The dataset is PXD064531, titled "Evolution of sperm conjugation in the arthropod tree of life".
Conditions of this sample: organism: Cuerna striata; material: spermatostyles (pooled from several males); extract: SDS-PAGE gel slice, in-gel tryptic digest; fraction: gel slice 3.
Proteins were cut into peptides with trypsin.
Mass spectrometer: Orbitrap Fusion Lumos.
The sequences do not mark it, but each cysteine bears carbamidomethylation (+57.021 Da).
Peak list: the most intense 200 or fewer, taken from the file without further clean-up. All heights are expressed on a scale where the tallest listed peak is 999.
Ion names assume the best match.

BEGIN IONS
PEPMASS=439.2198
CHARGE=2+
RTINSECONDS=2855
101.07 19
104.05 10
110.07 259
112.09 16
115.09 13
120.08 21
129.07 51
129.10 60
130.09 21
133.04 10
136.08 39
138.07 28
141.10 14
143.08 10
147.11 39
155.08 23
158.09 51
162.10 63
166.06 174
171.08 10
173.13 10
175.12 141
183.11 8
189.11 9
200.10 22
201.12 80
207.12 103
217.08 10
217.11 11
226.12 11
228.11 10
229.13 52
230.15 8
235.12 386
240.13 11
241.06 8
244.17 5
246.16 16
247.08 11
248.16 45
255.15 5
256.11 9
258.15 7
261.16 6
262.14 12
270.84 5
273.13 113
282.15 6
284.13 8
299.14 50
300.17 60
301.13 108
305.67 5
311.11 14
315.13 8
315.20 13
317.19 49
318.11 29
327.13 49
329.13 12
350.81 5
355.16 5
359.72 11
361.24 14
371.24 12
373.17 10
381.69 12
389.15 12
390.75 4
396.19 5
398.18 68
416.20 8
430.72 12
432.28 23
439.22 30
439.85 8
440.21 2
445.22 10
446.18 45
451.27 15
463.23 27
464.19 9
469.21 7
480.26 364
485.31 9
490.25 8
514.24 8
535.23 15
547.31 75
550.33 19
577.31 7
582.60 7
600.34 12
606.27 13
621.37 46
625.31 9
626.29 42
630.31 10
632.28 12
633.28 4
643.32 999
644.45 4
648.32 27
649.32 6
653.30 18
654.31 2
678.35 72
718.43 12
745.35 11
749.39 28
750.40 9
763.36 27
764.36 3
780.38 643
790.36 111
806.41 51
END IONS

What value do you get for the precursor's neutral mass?
Computed: 876.425 Da. Method: (m/z − 1.00728) × 2.

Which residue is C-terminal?
It is arginine (R).

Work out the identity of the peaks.
y1+	175.12
y2+	246.16
y3+	317.19
y4+	480.26
y5+	643.32
y6+	780.38
b2+	235.12
b5+	632.28
y1-NH3+	158.09
y2-NH3+	229.13
y3-NH3+	300.17
y4-NH3+	463.23
y5-NH3+	626.29
y6-NH3+	763.36
b2-H2O+	217.11
a2+	207.12
prec++	439.22
int AA-CO	115.09
int AA	143.08
int HY-CO	273.13
int YY-CO	299.14
int HY	301.13
int YY	327.13
int HYY	464.19
int YYAA	469.21
int HYYA	535.23
imm. H	110.07
imm. R-NH3	112.09
imm. Y	136.08
b5+ M+1	633.28

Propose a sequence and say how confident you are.
1. PHYYAAR (99%)

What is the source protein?
Uncharacterized protein (g.34836, A0A1B6EXP5, Cuerna arida), residues 117 to 123.

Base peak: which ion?
m/z 643.32 = y5+; the last 5 residues (YYAAR), charge 1+.

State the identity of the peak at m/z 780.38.
That's y6+ at m/z 780.38, in other words the last 6 residues (HYYAAR), charge 1+.